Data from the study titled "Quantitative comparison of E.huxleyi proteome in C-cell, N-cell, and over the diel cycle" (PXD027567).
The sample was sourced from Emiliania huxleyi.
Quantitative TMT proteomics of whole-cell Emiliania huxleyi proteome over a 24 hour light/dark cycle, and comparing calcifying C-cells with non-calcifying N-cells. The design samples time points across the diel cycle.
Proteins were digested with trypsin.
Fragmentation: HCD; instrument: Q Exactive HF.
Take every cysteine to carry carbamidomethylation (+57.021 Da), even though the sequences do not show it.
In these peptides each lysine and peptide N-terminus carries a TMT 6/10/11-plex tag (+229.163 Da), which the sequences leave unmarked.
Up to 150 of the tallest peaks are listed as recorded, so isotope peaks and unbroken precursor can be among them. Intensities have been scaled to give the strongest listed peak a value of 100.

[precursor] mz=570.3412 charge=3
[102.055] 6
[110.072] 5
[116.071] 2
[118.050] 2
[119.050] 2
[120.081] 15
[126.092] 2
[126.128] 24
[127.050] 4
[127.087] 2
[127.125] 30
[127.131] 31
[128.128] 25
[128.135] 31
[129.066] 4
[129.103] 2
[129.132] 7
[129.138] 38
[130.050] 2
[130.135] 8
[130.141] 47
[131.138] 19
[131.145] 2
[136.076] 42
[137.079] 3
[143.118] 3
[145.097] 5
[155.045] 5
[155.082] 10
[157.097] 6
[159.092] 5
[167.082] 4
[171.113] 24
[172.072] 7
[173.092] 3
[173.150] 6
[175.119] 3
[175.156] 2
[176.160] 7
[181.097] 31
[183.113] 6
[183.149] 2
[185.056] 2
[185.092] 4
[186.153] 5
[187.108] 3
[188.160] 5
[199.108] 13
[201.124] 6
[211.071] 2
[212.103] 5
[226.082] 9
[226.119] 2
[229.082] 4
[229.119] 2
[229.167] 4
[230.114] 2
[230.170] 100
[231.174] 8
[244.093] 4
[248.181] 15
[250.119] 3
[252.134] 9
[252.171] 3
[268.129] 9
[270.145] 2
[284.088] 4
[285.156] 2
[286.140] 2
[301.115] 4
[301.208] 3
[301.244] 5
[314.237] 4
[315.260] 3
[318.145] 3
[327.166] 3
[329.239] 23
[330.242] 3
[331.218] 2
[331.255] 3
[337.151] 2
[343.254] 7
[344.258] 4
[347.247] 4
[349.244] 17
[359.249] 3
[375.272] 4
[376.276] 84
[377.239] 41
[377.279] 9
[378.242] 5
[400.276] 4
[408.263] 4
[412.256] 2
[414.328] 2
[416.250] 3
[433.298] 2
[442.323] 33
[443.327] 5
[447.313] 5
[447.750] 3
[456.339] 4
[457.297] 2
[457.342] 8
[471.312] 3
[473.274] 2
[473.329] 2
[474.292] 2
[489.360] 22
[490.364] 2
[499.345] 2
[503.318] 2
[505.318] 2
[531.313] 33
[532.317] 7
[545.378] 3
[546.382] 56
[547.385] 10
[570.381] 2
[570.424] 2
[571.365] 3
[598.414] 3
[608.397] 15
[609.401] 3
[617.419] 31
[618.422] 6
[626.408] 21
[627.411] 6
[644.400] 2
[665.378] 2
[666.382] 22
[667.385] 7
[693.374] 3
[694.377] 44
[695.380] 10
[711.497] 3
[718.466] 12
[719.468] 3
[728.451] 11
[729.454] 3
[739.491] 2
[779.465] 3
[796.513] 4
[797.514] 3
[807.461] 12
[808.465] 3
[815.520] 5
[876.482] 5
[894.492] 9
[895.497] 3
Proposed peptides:
* FPGYLSPTAGLK - 99%
PTMs: only the fixed ones; Elemental formula: C76[13C]8H131N15[15N]2O20; Monoisotopic mass: 1707.9965 Da; Error: +3.1 ppm; Bonds covered: 11 of 11; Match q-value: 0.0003; Organism: Emiliania huxleyi
Peaks accounted for:
376.276  y1+
489.360  y2+
546.382  y3+
617.419  y4+
718.466  y5+
815.520  y6+
408.263  y6++
377.239  b1+
474.292  b2+
531.313  b3+
694.377  b4+
807.461  b5+
894.492  b6+
359.249  y1-NH3+
876.482  b6-H2O+
349.244  a1+
503.318  a3+
666.382  a4+
779.465  a5+
127.087  int PG-CO
129.066  int AG
143.118  int GL-CO
145.097  int TA-CO
155.082  int PG
157.097  int SP-CO
167.082  int SP-H2O
171.113  int GL
173.092  int TA
181.097  int PT-H2O
183.113  int LS-H2O
185.092  int SP
199.108  int PT
201.124  int LS
212.103  int TAG-H2O
230.114  int TAG
252.134  int PTA-H2O
268.129  int SPT-H2O
270.145  int PTA
286.140  int SPT
318.145  int PGY
327.166  int PTAG
120.081  F immonium
136.076  Y immonium
230.170  cleaved tag
126.128  reporter ion
127.125  reporter ion
127.131  reporter ion
128.128  reporter ion
128.135  reporter ion
129.132  reporter ion
129.138  reporter ion
130.135  reporter ion
130.141  reporter ion
131.138  reporter ion
131.145  reporter ion
137.079  Y immonium iso1
231.174  cleaved tag iso1
377.279  y1+ iso1
378.242  b1+ iso1
490.364  y2+ iso1
532.317  b3+ iso1
547.385  y3+ iso1
618.422  y4+ iso1
667.385  a4+ iso1
695.380  b4+ iso1
719.468  y5+ iso1
808.465  b5+ iso1
895.497  b6+ iso1